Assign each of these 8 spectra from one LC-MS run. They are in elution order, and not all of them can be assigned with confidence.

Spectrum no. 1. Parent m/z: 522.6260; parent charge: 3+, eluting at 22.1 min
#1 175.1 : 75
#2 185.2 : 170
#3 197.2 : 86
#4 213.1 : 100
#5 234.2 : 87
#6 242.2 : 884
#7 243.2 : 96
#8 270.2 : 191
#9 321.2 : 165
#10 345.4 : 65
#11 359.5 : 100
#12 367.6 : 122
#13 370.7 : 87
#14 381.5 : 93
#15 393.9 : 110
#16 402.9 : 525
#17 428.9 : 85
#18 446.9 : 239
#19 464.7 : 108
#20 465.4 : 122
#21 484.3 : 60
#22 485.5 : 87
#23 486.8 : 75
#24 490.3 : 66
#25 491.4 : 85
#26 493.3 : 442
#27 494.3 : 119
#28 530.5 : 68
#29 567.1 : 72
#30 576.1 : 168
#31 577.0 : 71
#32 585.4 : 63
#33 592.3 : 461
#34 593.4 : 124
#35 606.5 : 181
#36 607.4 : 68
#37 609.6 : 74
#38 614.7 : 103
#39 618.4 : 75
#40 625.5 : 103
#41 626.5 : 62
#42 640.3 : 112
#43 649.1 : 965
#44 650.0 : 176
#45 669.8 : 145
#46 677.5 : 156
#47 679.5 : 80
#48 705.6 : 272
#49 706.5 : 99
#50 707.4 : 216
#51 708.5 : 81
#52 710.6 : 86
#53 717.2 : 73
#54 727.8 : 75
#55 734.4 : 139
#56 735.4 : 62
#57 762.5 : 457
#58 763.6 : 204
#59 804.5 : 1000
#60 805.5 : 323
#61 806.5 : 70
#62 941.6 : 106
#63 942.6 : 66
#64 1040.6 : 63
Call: (+57.02)-VLKQVHPDTGISSK, probability 50%; or VLK(+57.02)QVHPDTGISSK, probability 15%
Positional isomers that this scan does not fully resolve.
Interpreted peaks (top candidate): 234.2 y2, 242.2 a2, 270.2 b2, 321.2 y3, 345.4 y7-H2O++, 359.5 b9+++, 393.9 y8-H2O++, 402.9 y8++, 491.4 y5, 592.3 y6, 593.4 y6 13C, 625.5 b5, 649.1 y12++, 705.6 y13++, 707.4 y7, 708.5 y7 13C, 710.6 b13++, 762.5 b6, 763.6 b6 13C, 804.5 y8, 805.5 y8 13C, 941.6 y9, 942.6 y9 13C, 1040.6 y10

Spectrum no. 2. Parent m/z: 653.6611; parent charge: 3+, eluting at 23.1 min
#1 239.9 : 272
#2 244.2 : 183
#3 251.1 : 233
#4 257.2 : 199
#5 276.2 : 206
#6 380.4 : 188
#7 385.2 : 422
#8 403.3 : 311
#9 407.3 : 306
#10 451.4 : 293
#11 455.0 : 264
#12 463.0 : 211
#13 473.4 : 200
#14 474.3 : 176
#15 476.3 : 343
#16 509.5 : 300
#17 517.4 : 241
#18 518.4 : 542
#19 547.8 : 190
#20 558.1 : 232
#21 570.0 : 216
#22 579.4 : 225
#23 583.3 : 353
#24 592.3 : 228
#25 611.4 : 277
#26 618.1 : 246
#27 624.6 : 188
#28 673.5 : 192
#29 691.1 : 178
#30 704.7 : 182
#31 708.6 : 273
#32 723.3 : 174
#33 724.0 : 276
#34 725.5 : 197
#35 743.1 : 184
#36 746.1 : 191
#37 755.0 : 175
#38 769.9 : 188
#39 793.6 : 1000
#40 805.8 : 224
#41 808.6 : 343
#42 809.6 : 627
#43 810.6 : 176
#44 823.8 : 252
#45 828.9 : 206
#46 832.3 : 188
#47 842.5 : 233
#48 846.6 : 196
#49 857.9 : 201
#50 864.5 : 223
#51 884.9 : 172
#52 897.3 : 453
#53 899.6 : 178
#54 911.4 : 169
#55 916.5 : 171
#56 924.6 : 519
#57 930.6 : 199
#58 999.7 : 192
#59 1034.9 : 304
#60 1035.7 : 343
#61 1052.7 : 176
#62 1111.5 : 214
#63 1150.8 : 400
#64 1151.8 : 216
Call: ALEHKVDLEDYKN(+0.98)QQK, probability 70%; or ALEHKVDLEDYKNQQ(+0.98)K, probability 5%
Positional isomers that this scan does not fully resolve.
Interpreted peaks (top candidate): 403.3 y3, 451.4 b4, 463.0 y7++, 509.5 b9-H2O++, 518.4 y4 or b9++, 691.1 y11++, 755.0 y12++, 793.6 b7, 809.6 y6, 810.6 y6 13C, 823.8 y13++, 924.6 y7, 1035.7 b9, 1150.8 b10, 1151.8 b10 13C

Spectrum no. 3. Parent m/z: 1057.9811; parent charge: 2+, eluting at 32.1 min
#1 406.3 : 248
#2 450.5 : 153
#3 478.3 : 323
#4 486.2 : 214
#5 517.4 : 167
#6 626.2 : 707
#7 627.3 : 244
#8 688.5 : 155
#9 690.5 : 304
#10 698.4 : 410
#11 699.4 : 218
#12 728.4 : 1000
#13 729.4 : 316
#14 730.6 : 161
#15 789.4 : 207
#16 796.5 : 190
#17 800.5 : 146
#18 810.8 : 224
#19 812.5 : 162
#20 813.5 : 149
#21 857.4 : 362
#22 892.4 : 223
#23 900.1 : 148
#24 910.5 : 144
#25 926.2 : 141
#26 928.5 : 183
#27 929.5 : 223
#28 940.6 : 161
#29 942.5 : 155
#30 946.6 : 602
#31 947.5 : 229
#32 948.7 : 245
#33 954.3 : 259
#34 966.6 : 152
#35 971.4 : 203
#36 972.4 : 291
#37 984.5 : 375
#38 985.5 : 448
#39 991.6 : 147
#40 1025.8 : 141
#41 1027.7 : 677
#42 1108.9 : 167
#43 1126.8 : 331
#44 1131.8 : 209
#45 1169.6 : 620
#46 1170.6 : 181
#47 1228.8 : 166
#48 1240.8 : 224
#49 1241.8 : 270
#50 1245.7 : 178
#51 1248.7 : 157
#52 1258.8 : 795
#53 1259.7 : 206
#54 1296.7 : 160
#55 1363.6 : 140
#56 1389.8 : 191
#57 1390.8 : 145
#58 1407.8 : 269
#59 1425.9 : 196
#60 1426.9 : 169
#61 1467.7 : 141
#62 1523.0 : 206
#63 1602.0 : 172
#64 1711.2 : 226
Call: ISYNPDEPSKPSNIESATK, carrying a calcium ion in place of two protons (+37.947 Da) at an undetermined site, probability 40%
Interpreted peaks: 406.3 y4, 478.3 b4, 517.4 y5-H2O, 728.4 b6, 729.4 b6 13C, 857.4 b7, 946.6 y9, 947.5 y9 13C, 1169.6 b10, 1170.6 b10 13C, 1241.8 y12-NH3, 1248.7 b11-H2O, 1258.8 y12, 1259.7 y12 13C, 1467.7 b13

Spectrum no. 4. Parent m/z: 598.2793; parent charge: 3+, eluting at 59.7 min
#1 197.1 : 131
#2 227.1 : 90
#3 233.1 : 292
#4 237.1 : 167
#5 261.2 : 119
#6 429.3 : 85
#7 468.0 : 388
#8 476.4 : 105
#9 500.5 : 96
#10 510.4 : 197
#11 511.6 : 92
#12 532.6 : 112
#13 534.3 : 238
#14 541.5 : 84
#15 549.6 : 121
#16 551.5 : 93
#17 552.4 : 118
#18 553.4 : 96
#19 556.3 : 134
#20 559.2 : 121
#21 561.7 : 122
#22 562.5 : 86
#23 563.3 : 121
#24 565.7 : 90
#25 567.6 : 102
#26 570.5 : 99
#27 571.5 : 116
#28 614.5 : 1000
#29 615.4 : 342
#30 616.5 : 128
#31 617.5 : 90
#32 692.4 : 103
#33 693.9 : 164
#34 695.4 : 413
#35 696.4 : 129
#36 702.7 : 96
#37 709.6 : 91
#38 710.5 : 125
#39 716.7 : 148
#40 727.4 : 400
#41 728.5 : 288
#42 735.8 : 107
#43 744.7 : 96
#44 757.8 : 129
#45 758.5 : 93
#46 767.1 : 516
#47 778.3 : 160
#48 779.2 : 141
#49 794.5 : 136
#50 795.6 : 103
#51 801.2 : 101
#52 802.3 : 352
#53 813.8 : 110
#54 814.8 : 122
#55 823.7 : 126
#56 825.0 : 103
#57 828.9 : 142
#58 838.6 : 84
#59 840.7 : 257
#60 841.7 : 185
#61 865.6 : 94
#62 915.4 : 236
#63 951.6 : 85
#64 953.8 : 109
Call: M(+15.99)LTAEEKAAVTGFWGK with a calcium ion in place of two protons (+37.947 Da); the site is not settled, probability 90%
Interpreted peaks: 233.1 a2, 261.2 b2, 429.3 b7++, 500.5 b9++, 695.4 y6, 696.4 y6 13C, 702.7 b13++, 767.1 y14++, 794.5 y7, 823.7 y15++ or b15++, 865.6 y8

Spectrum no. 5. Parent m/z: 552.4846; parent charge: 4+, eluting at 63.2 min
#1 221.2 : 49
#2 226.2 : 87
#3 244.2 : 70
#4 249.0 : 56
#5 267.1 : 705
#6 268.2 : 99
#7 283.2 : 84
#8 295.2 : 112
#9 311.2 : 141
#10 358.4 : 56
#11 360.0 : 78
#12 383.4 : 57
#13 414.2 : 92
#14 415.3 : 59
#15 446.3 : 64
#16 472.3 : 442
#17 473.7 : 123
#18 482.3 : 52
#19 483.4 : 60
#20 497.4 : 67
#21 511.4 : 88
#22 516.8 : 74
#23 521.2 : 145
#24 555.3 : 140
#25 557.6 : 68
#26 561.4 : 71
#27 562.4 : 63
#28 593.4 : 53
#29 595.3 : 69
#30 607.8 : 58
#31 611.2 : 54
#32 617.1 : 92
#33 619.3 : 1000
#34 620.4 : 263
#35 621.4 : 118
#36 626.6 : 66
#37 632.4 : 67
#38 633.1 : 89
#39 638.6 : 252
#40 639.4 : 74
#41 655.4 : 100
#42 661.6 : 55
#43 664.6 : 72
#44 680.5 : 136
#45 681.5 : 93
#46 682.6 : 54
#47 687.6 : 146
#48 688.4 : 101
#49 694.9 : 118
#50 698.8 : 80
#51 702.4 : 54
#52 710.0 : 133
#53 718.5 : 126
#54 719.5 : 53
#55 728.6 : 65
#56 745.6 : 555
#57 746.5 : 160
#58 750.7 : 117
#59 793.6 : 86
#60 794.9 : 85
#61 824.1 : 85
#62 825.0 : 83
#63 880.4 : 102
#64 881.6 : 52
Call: FFEHFGDLSNADAVM(+15.99)NNPK plus a calcium ion in place of two protons (+37.947 Da), site not determined, probability 90%
Interpreted peaks: 226.2 y2-H2O, 244.2 y2, 267.1 a2, 295.2 b2, 358.4 y3, 472.3 y4, 497.4 b8++, 561.4 b4, 607.8 y11++, 619.3 y5, 620.4 y5 13C, 638.6 y17+++, 664.6 y12++, 687.6 y18+++, 710.0 b12++, 718.5 y6, 719.5 y6 13C, 745.6 b13++, 750.7 y14++, 824.1 y15++, 880.4 b7, 881.6 b7 13C

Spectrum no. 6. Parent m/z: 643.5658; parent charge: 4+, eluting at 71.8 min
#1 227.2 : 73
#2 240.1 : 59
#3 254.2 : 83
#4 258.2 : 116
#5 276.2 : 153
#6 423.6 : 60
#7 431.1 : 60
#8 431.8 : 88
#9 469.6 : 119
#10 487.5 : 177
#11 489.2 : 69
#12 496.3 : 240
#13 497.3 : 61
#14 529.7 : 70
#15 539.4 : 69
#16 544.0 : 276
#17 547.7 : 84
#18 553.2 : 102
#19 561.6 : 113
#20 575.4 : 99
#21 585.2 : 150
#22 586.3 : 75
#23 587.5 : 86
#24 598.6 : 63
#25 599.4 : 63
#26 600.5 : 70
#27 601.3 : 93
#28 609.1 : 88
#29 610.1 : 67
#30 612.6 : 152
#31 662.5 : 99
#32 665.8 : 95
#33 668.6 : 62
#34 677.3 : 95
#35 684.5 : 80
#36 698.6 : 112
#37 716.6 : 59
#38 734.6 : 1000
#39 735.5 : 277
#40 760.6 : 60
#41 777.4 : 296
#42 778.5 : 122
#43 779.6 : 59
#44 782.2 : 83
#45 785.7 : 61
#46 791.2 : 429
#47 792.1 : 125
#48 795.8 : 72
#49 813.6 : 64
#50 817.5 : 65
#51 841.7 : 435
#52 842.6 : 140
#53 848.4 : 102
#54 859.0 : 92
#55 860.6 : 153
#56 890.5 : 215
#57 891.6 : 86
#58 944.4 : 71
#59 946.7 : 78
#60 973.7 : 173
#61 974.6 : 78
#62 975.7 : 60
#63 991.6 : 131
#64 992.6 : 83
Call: RPC(+71.04)FSDLTLDETYVPKPFDEK, probability 70%
Interpreted peaks: 254.2 b2, 276.2 y2, 431.1 y7++, 496.3 b8++, 575.4 b4, 612.6 y10++, 662.5 b5, 677.3 y11++, 734.6 y12++, 777.4 b6, 778.5 b6 13C, 791.2 y13++, 841.7 y14++, 860.6 y7, 890.5 b7, 891.6 b7 13C, 991.6 b8, 992.6 b8 13C

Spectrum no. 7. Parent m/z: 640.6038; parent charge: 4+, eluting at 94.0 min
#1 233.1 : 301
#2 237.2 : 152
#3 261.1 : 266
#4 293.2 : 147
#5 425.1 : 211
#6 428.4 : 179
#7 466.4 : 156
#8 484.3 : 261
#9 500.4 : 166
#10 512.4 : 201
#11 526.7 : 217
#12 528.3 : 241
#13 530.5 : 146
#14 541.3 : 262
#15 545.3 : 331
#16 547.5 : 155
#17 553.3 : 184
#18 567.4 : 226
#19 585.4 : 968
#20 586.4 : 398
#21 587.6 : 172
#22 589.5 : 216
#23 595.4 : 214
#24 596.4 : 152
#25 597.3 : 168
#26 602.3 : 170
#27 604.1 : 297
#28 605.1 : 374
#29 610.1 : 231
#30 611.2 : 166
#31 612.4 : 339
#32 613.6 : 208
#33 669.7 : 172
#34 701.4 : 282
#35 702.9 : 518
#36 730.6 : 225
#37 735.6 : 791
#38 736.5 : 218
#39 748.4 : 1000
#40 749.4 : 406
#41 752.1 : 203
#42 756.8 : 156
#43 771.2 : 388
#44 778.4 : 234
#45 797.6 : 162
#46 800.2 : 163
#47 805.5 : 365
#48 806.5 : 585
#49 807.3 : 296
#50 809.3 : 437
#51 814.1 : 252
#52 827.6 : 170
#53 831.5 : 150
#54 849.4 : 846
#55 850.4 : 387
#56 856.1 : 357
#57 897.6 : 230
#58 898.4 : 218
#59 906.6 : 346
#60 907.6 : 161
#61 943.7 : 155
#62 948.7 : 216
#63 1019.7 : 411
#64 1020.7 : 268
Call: not identified

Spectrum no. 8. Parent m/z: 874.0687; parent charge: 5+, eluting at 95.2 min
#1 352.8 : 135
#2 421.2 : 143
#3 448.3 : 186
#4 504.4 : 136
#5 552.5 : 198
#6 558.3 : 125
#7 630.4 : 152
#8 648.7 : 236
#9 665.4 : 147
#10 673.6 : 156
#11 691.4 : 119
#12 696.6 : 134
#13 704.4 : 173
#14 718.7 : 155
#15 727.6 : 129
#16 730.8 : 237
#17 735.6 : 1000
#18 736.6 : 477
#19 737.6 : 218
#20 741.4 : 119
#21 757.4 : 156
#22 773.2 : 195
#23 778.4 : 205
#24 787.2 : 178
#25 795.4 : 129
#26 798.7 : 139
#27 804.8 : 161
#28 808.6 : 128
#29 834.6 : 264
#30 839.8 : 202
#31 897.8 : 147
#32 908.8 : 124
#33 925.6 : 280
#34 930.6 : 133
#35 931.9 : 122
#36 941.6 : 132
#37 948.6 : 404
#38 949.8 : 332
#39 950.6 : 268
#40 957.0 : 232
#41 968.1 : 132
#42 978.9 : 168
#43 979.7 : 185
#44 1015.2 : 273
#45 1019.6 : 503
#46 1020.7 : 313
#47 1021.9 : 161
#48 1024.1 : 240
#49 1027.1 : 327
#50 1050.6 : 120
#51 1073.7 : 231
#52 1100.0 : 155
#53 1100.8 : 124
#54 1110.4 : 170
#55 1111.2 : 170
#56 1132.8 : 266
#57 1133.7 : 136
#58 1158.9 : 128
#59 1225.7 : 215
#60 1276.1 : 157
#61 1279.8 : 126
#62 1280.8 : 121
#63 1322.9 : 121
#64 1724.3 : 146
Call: no confident match

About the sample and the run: The sample derives from Ovis aries. Recorded for this sample: strain: Ile-de-France; material: granulosa cells from preovulatory follicles; fraction: gel band 4. Proteins were cut into peptides with trypsin. The instrument used was LTQ Orbitrap Velos. Expect fragment mass errors of up to 0.5 m/z.